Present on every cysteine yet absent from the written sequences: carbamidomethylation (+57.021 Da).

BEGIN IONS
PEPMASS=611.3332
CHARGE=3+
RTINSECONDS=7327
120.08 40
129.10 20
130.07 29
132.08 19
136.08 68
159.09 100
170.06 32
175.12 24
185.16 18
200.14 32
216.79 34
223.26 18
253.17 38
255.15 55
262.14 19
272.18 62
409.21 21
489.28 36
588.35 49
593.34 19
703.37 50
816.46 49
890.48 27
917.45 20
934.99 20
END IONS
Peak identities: 136.08 is imm(Y) | 175.12 is y1 | 253.17 is b2-NH3 | 489.28 is y4 | 588.35 is y5 | 703.37 is y6 | 816.46 is y7
Possible sequences:
1) LRPGVCYAVLDVINSR (confidence 0.90)
Share of listed intensity explained: 35%
Cleavages seen: 5 of 15
Protein match: Chromosome partition protein (mukB, B4ET39)

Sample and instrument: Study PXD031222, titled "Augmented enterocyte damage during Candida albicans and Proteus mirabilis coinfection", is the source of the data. Species in the dataset: Candida albicans and Proteus mirabilis HI4320. Recorded for this sample: strain: HI4320; medium: KBM cell culture medium; treatment: none (unconditioned medium); time: 5 h. The protease here was trypsin. The experiment used Q Exactive HF as its mass spectrometer.